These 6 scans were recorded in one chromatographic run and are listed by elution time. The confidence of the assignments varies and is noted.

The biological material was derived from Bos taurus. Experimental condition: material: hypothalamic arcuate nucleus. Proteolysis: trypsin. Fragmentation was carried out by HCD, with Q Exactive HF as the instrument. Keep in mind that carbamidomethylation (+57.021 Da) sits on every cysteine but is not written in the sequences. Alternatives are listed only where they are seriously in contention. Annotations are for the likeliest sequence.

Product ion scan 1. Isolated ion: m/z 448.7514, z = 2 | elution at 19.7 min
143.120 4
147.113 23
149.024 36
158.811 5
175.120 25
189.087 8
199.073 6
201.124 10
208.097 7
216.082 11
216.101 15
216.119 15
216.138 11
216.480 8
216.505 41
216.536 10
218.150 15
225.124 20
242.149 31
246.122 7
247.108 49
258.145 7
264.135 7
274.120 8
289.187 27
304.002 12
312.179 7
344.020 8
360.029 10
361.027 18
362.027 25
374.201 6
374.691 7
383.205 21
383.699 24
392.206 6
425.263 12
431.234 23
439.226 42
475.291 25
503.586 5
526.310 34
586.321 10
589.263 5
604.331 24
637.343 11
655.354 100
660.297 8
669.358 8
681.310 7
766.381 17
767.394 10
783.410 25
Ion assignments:
  175.12 y1 +R
  312.18 y2 +H
  425.26 y3 +L
  526.31 y4 +T
  655.35 y5 +E
  783.41 y6 +Q
  392.21 y6(2+)
  242.15 b2 +LQ
  637.34 y5-H2O
  766.38 y6-NH3
  383.21 y6-H2O(2+)
  383.70 y6-NH3(2+)
  225.12 b2-NH3
Matches:
1. LQETLHR: 0.99

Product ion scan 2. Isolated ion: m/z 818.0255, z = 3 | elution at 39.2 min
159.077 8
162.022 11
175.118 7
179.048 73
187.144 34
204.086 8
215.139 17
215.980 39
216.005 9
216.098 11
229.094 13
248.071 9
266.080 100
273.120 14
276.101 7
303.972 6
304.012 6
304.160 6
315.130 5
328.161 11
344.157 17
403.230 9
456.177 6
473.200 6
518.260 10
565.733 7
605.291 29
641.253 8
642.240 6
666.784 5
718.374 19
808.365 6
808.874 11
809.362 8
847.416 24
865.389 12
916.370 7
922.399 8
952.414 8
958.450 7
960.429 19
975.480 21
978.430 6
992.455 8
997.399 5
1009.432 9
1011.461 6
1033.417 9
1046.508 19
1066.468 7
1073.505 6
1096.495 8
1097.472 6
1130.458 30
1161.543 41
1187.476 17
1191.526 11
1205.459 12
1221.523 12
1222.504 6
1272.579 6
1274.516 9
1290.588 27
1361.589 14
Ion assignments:
  179.05 y1 +C
  266.08 y2 +S
  1033.42 y9
  1130.46 y10 +P
  565.73 y10(2+)
  1187.48 y11 +G
  1274.52 y12 +S
  215.14 b2 +TL
  978.43 b10
  248.07 y2-H2O
  1066.47 y10-CH4SO
  960.43 b10-H2O
  1073.51 b11-H2O
  187.14 a2
  216.10 int(SQ)
Matches:
1. TLSQSSESGTLSSGPPGHTM(ox)EVSC: 0.90
Probable second peptide in the scan: SANAEDAQELSDVER, charge 2, m/z 817.37; its peaks: b2 159.08, y1 175.12, b3 273.12, y2 304.16, b4 344.16, y3 403.23, b5 473.20, y4 518.26, y5 605.29, y6 718.37, y7 847.42, b9 916.37, y8 975.48, y9 1046.51, y10 1161.54, y11 1290.59

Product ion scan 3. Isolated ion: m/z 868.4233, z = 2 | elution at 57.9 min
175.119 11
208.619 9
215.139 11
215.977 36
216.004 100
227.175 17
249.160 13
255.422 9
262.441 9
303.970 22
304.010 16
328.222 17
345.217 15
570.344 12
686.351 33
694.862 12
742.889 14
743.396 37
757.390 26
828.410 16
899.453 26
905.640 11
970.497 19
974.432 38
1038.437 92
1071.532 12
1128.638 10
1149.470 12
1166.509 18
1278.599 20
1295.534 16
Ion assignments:
  175.12 y1 +R
  1038.44 y9
  1166.51 y10 +Q
  1295.53 y11 +E
  227.18 b2 +LL
  328.22 b3 +T
  570.34 b5 +LE
  974.43 y9-CH4SO
  1149.47 y10-NH3
Matches:
1. LLTLEQPQGDSM(ox)MTR: 0.55
2. LLTLEQPQGDSMM(ox)TR: 0.35
Localization is not certain.

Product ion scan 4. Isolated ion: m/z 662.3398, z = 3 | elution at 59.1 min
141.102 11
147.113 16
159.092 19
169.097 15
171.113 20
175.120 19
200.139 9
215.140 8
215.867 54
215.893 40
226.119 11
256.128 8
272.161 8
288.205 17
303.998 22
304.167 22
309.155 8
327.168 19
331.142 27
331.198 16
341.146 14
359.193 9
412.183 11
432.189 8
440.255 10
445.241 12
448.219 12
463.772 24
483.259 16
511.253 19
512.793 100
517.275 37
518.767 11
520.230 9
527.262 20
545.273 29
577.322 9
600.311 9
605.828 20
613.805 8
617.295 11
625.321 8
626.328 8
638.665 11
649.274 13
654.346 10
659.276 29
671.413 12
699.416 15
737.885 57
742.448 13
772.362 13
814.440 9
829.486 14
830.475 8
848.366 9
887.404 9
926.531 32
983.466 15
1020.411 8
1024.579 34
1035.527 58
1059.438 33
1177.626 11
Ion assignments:
  175.12 y1 +R
  617.30 y5
  1035.53 y9
  737.89 y14(2+)
  638.67 y18(3+)
  169.10 b2 +AP
  412.18 b4 +QD
  511.25 b5 +V
  141.10 a2
  483.26 a5
Matches:
1. APQDVPASAIPAHLEPTDR: 0.90

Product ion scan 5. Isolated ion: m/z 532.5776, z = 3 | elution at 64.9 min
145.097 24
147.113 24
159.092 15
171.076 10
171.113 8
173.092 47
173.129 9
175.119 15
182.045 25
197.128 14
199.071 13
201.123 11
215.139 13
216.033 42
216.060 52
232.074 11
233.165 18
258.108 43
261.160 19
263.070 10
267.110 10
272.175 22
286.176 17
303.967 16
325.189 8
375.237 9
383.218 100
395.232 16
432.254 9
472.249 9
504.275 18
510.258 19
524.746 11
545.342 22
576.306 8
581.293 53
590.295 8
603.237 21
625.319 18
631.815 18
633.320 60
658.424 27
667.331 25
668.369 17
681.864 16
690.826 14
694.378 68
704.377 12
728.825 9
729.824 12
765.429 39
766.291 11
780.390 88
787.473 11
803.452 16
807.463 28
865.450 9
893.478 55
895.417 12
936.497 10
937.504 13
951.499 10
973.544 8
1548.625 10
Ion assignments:
  147.11 y1 +K
  432.25 y3 +ER
  545.34 y4 +L
  658.42 y5 +L
  787.47 y6 +E
  973.54 y7 +W
  631.82 y9(2+) +CE
  667.33 y10(2+) +A
  263.07 b2 +DM(ox)
  199.07 b2-CH4SO
  159.09 Imm-W
Matches:
1. DM(ox)ACEWELLERK: 0.90
Probable second peptide in the scan: GAEILADTFK, charge 2, m/z 532.79; its peaks: b3 258.11, y3 395.23, y4 510.26, y5 581.29, y6 694.38, y7 807.46

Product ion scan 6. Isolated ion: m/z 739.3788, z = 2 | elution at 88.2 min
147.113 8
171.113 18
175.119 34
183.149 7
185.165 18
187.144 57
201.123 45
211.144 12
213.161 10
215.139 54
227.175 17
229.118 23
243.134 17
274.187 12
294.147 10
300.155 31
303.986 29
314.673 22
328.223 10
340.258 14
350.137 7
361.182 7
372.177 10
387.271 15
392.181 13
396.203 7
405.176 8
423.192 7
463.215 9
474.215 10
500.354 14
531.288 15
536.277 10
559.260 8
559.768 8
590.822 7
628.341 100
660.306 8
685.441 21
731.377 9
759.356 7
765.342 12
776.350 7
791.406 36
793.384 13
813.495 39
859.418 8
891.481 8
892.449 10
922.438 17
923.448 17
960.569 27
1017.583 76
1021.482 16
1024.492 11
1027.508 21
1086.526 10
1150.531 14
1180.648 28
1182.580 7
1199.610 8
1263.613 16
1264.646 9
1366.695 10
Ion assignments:
  147.11 y1 +K
  294.15 y2 +M(ox)
  423.19 y3 +E
  536.28 y4 +L
  793.38 y6 +QE
  892.45 y7 +V
  1021.48 y8 +E
  1150.53 y9 +E
  1263.61 y10 +L
  215.14 b2 +TL
  328.22 b3 +L
  405.18 y3-H2O
  776.35 y6-NH3
  1086.53 y9-CH4SO
  1199.61 y10-CH4SO
  187.14 a2
  372.18 int(LEE)
Matches:
1. TLLEEVQELEM(ox)K: 0.99
Probable second peptide in the scan: DLYANTVLSGGTTMYPGIADR, charge 3, m/z 739.03; its peaks: y1 175.12, b2 229.12, y3 361.18, b3 392.18, b4 463.22, y5 531.29, y6 628.34, y7 791.41